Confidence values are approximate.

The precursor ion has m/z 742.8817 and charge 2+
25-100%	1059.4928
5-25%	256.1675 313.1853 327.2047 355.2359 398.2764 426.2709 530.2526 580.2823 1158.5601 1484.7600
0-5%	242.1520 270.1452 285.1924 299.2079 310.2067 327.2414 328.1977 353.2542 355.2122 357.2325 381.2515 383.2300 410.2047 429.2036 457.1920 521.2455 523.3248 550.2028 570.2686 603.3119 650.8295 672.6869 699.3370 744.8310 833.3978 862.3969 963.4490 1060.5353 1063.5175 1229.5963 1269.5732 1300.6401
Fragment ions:
603.3119 y5
833.3978 y7 +TE
1059.4928 y9 +PE
530.2526 y9(2+)
1158.5601 y10 +V
1229.5963 y11 +A
1300.6401 y12 +A
650.8295 y12(2+)
256.1675 b3 +IAA
327.2047 b4 +A
426.2709 b5 +V
523.3248 b6 +P
521.2455 y9-18(2+)
299.2079 a4
398.2764 a5
1484.7600 parent
242.1520 internal-AAV
313.1853 internal-AAAV
457.1920 internal-PETE
Peptide call: IAAAVPETEIEGER
Assignment confidence: secure
Other contenders: n/a
Modifications: none
Chemical formula: C63H105N17O24
Matched intensity: 79%
Cleavages seen: 7 of 13
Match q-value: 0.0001
Species: Caulobacter vibrioides
Neutral mass: 1483.749 Da

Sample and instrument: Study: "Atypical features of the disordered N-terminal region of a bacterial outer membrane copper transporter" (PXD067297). Sample origin: Caulobacter vibrioides NA1000. Sample conditions: strain: NA1000; medium: PYE. Digestion protease: trypsin. The instrument used was timsTOF Pro.